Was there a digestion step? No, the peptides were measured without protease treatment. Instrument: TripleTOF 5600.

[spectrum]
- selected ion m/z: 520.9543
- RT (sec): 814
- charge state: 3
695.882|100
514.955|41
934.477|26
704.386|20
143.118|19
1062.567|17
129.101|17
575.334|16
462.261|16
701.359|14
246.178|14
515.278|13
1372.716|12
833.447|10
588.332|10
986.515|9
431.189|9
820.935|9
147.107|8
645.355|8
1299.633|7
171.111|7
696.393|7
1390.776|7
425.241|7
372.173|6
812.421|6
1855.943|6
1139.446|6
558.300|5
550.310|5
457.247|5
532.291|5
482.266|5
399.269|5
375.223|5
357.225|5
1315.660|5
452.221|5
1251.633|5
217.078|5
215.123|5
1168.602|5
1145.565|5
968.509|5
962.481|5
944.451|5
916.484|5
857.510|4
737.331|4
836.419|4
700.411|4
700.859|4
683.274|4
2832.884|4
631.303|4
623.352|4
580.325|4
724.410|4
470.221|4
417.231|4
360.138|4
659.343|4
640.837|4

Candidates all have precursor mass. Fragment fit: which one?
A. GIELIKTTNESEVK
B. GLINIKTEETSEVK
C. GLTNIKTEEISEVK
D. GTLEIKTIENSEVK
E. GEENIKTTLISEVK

The answer is C, GLTNIKTEEISEVK.

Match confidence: high, 99%
Fragment ions: 695.88 y12^2+; 514.96 parent-18^3+; 934.48 y8; 704.39 y6; 143.12 a2; 1062.57 y9; 129.10 y1-18; 575.33 y5; 462.26 y4; 246.18 y2; 515.28 parent-17^3+; 1372.72 y12-18; 833.45 y7; 588.33 y10^2+; 986.52 b9; 147.11 y1; 645.36 y11^2+; 171.11 b2; 696.39 y12^2+ M+1; 1390.78 y12; 372.17 int. EEI; 558.30 y5-17; 550.31 b10^2+; 482.27 b5-17; 375.22 y3; 357.23 y3-18; 1315.66 b12; 1168.60 b11-18; 968.51 b9-18; 916.48 y8-18; 417.23 y7^2+; 360.14 int. TEE